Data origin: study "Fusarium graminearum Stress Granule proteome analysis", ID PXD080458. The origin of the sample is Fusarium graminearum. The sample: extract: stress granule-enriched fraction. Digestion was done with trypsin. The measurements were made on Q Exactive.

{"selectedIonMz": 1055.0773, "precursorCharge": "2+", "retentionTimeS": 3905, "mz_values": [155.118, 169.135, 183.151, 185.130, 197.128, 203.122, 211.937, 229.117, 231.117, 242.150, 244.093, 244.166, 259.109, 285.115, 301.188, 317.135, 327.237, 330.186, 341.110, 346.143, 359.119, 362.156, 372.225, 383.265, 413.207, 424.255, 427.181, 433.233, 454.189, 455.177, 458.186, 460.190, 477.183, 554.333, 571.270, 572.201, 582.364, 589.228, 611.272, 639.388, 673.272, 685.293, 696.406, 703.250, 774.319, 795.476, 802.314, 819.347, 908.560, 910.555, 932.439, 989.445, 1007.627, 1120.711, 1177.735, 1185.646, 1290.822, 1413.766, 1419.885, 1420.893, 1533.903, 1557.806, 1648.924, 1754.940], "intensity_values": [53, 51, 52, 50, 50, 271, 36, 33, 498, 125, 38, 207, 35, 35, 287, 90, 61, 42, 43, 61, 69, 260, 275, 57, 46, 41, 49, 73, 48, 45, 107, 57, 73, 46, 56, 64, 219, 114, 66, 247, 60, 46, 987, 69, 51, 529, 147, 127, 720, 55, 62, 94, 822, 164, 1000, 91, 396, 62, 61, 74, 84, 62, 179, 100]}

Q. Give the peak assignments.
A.
1177.735 → y13
696.406 → y8
1007.627 → y11
908.560 → y10
795.476 → y9
231.117 → b2
1290.822 → y14
301.188 → y3
372.225 → y4
203.122 → a2
362.156 → b3
639.388 → y7
582.364 → y6
244.166 → y2
1648.924 → y17
1120.711 → y12
802.314 → b7-17
819.347 → b7
242.150 → IAG internal
458.186 → VDNE internal
989.445 → b9
1533.903 → y16
477.183 → MMVD internal
359.119 → DNE internal
346.143 → MVD internal
673.272 → b6-17
383.265 → LGIV internal
460.190 → MVDN internal
185.130 → IA internal
341.110 → DNE-18 internal
244.093 → NE internal

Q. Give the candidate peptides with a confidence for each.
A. VMMVDNELGIVLVGGPIAGPK (confidence 99%)